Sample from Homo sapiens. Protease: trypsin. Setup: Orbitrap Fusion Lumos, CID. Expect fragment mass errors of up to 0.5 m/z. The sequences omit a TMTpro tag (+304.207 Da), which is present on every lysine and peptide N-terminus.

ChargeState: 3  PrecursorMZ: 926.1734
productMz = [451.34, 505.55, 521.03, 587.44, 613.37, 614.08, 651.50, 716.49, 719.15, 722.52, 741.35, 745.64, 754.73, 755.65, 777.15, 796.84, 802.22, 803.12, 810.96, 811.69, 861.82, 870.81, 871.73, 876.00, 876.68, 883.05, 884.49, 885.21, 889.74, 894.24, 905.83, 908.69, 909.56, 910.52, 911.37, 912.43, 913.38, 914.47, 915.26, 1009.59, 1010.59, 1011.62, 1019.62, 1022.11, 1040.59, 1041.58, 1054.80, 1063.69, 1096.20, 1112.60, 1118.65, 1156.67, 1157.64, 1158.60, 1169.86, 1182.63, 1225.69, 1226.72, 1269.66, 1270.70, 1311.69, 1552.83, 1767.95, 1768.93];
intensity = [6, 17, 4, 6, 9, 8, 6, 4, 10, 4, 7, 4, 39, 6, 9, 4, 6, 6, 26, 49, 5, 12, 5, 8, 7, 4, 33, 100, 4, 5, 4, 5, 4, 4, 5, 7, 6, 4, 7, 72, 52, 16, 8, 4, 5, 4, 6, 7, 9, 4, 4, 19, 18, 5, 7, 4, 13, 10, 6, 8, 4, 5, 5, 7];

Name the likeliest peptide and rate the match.
LHLSGIDANPNALFPPVEFPAPR [99%]

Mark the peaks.
mz,ion
505.55,y(9)²⁺
521.03,b(7)²⁺
587.44,y(5)
613.37,b(9)²⁺
716.49,y(6)
719.15,b(11)²⁺ or y(13)-H2O²⁺
754.73,b(12)²⁺
810.96,b(13)²⁺
884.49,b(14)²⁺
912.43,y(8)
1009.59,y(9)
1010.59,y(9) iso1
1022.11,b(17)-H2O²⁺
1040.59,b(7)
1041.58,b(7) iso1
1156.67,y(10)
1225.69,b(9)
1226.72,b(9) iso1
1269.66,y(11)
1767.95,b(14)

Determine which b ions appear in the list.
b7, b9, b12, b13 and b14.

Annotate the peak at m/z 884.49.
Assignment for m/z 884.49: b(14)²⁺, i.e. the first 14 residues (LHLSGIDANPNALF), charge 2+.

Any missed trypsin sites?
The peptide contains none.